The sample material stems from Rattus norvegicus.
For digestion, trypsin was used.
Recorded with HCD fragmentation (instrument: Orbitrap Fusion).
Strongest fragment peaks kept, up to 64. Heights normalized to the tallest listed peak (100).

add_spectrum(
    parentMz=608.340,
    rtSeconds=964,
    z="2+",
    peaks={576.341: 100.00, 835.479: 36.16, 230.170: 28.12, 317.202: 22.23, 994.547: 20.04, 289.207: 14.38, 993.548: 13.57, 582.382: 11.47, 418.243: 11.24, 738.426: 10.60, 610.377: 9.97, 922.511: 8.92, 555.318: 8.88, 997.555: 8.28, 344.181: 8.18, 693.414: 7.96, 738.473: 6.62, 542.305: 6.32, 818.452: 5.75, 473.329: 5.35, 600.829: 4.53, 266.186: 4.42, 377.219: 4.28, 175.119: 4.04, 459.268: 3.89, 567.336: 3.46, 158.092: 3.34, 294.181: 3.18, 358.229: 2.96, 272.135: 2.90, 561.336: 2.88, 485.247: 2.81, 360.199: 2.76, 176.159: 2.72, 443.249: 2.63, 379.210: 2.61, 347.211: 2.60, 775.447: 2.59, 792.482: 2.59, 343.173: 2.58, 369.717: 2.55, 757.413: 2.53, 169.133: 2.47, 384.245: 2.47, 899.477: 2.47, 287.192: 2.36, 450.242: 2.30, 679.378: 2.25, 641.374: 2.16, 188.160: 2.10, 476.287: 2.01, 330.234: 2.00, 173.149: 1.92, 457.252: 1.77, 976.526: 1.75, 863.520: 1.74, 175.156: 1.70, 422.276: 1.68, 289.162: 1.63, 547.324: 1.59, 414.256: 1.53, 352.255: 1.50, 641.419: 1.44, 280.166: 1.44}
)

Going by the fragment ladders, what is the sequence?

With m/z 608.340 and charge 2+, the precursor has a neutral mass of 1214.665 Da.

y ladder, starting at 19.018 for water plus a proton, read from the C-terminus:
y1 175.119: +156.101 = R
y 289.162: +114.043 = a mass that would fit N, or G + G
y 360.199: +71.037 = A
y 459.268: +99.069 = V
y 899.477: +440.209 = a stretch that the mass alone does not identify
Gap from the last y ion to MH+: 316.20 = S with the terminal +229.16

From the N-terminus, the b series, with one proton (1.007) as its origin:
b1 317.202: +316.195 = S with the terminal +229.16
b2 414.256: +97.054 = P
b4 610.377: +196.121 = possibly P + V
b5 757.413: +147.036 = M(+15.99)

The steps fix (+229.16)-SP[gap 196.121]M(+15.99)VA[gap 114.043]R, where a mass stands for residues that they leave open.

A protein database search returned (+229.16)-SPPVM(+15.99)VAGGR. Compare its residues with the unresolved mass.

Gap 196.121 -> PV (196.121)
Gap 114.043 -> GG (114.043)
Peptide mass: 1214.664 Da (calculated).

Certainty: 99%
Marked peaks:
| m/z | ion |
|---|---|
| 158.09 | y1-NH3 |
| 175.12 | y1 |
| 230.17 | cleaved tag |
| 272.14 | y3-NH3 |
| 289.16 | y3 |
| 289.21 | a1 |
| 317.20 | b1 |
| 343.17 | y4-NH3 |
| 360.20 | y4 |
| 414.26 | b2 |
| 418.24 | y9-CH4SO(2+) |
| 450.24 | y9(2+) |
| 459.27 | y5 |
| 542.31 | y6-CH4SO |
| 576.34 | p-CH4SO(2+) |
| 582.38 | a4 |
| 610.38 | b4 |
| 641.37 | y7-CH4SO |
| 693.41 | b5-CH4SO |
| 738.43 | y8-CH4SO |
| 757.41 | b5 |
| 792.48 | b6-CH4SO |
| 835.48 | y9-CH4SO |
| 863.52 | b7-CH4SO |
| 899.48 | y9 |